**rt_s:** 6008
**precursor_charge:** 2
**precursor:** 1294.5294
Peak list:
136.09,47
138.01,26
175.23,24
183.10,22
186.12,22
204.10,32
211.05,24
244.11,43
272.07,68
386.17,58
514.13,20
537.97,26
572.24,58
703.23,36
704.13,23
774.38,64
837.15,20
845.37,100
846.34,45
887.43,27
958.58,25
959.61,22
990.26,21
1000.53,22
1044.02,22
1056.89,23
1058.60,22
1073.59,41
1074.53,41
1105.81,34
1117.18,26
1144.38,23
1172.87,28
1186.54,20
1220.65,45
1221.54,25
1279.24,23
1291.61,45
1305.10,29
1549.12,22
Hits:
* YDDEGGGEEDTEAFDIAAMWNPR, 99%
Intensity explained: 49%
Bonds covered: 11 of 22
Source protein: Cadherin-20 (Cdh20, Q9Z0M3)
Taxon: Mus musculus
Neutral mass: 2587.044 Da
Residues whose order the peaks leave open: Y1-E12
Assigned peaks: 175.23 [y1], 272.07 [y2], 386.17 [y3], 572.24 [y4], 703.23 [y5], 774.38 [y6], 845.37 [y7], 846.34 [y7 M+1], 958.58 [y8], 1073.59 [y9], 1220.65 [y10], 1221.54 [y10 M+1], 1279.24 [b12-H2O], 1291.61 [y11]

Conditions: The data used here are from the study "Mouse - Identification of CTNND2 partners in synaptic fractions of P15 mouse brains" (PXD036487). The material is from Mus musculus. Sample conditions: strain: Swiss; material: brain synaptic membrane fraction; time: postnatal day 15. Proteins were subjected to digestion with trypsin. Peptides were fragmented with HCD and the spectra were recorded on Orbitrap Fusion. MS2 resolution: low (0.5 m/z tolerance).